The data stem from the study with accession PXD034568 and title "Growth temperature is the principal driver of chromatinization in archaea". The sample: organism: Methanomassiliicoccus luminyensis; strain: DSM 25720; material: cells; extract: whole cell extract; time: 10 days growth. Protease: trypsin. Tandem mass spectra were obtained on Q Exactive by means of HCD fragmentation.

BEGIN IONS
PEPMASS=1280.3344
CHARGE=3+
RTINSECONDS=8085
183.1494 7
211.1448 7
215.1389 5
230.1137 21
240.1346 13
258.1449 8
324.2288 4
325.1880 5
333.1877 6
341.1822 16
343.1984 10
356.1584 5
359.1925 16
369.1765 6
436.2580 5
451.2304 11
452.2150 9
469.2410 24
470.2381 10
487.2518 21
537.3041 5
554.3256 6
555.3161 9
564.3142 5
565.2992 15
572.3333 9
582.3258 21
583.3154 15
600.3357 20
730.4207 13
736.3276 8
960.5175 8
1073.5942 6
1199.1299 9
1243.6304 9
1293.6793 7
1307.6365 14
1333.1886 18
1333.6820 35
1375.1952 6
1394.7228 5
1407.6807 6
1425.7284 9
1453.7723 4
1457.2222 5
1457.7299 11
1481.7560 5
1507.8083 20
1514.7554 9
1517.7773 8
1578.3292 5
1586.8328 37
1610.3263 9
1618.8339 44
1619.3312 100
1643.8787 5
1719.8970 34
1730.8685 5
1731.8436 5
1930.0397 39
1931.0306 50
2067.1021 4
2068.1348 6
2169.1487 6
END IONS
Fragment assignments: 333.1877 (y_3 +ASR), 730.4207 (y_7), 960.5175 (y_9 +TE), 1073.5942 (y_10 +I), 537.3041 (y_10++), 1293.6793 (y_12 +GY), 1394.7228 (y_13 +T), 1507.8083 (y_14 +L), 1719.8970 (y_16 +PD), 1930.0397 (y_18 +PI), 2067.1021 (y_19 +H), 1333.1886 (y_25++), 1457.2222 (y_27++ +TM[Oxidation]), 1618.8339 (y_30++ +PIL), 258.1449 (b_3 +GSI), 359.1925 (b_4 +T), 487.2518 (b_5 +Q), 600.3357 (b_6 +I), 1586.8328 (y_30-CH4SO++), 1610.3263 (y_30-NH3++), 1730.8685 (y_32-NH3++), 240.1346 (b_3-H2O), 341.1822 (b_4-H2O), 469.2410 (b_5-H2O), 582.3258 (b_6-H2O), 583.3154 (b_6-NH3), 183.1494 (internal IP-CO), 211.1448 (internal IP), 215.1389 (internal IT), 230.1137 (internal TQ), 324.2288 (internal IPI), 325.1880 (internal ITQ-H2O), 343.1984 (internal ITQ), 1333.6820 (y_25++ M+1), 1457.7299 (y_27++ M+1), 1619.3312 (y_30++ M+1), 1931.0306 (y_18 M+1)
Assignment: GSITQIPILTM[Oxidation]PGDDITHPIPDLTGYITEGQIVASR at M+3
Assignment confidence: 0.90
Chemical formula: C169H275N43O56S
Matched intensity: 77%
Bond coverage: 16 of 35
Neutral mass: 3837.981 Da (M+3 peak)